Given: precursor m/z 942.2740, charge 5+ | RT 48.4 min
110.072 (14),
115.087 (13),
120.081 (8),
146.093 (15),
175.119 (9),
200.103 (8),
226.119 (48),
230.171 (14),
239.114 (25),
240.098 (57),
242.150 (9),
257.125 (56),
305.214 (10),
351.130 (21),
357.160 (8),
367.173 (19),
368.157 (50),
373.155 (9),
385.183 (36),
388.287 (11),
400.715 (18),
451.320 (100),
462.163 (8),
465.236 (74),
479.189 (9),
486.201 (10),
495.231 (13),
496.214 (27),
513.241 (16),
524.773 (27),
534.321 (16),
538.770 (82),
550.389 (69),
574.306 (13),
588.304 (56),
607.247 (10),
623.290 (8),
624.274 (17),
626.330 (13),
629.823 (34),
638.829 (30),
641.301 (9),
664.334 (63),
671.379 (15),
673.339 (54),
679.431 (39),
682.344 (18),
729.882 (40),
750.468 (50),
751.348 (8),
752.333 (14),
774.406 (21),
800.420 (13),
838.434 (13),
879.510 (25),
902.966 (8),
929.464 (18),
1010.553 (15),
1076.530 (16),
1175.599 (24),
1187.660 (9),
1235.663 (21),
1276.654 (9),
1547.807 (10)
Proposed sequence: (+304.21)-TQHEEFVTSLAQQQQQQQQQQQQLQM(+15.99)PQMEAEVK(+304.21)
Reliability: 98%
Modified residues: a TMTpro tag on the N-terminus, oxidation on M26 and a TMTpro tag on K34 | Elemental formula: C186[13C]14H322N54[15N]4O68S2 | Precursor mass error: +0.5 ppm | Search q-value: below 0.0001 | Source protein: Calcium homeostasis endoplasmic reticulum protein (CHERP, Q8IWX8) | Taxon: Homo sapiens | Measured neutral mass: 4706.334 Da | Residues whose order the peaks leave open: T1-Q2, L10-A11, Q13-M26, P27-Q28
Annotation: 451.320 -> y1+ | 550.389 -> y2+ | 679.431 -> y3+ | 750.468 -> y4+ | 879.510 -> y5+ | 1010.553 -> y6+ | 1235.663 -> y8+ | 534.321 -> b2+ | 671.379 -> b3+ | 800.420 -> b4+ | 400.715 -> b4++ | 929.464 -> b5+ | 465.236 -> b5++ | 1076.530 -> b6+ | 538.770 -> b6++ | 1175.599 -> b7+ | 588.304 -> b7++ | 1276.654 -> b8+ | 638.829 -> b8++ | 682.344 -> b9++ | 1547.807 -> b11+ | 774.406 -> b11++ | 838.434 -> b12++ | 629.823 -> b8-H2O++ | 673.339 -> b9-H2O++ | 729.882 -> b10-H2O++ | 200.103 -> internal-AQ | 226.119 -> internal-PQ | 242.150 -> internal-QL | 257.125 -> internal-QQ | 357.160 -> internal-PQM | 373.155 -> internal-QM(+15.99)P | 385.183 -> internal-QQQ | 486.201 -> internal-PQME | 513.241 -> internal-QQQQ | 110.072 -> H immonium | 120.081 -> F immonium | 305.214 -> cleaved tag

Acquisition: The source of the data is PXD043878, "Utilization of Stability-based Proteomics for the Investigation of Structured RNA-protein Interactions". The specimen is from Homo sapiens. Sample conditions: strain: LNCaP; material: nuclear lysate. Proteins were proteolysed with trypsin. Recorded with HCD fragmentation (instrument: Orbitrap Exploris 480).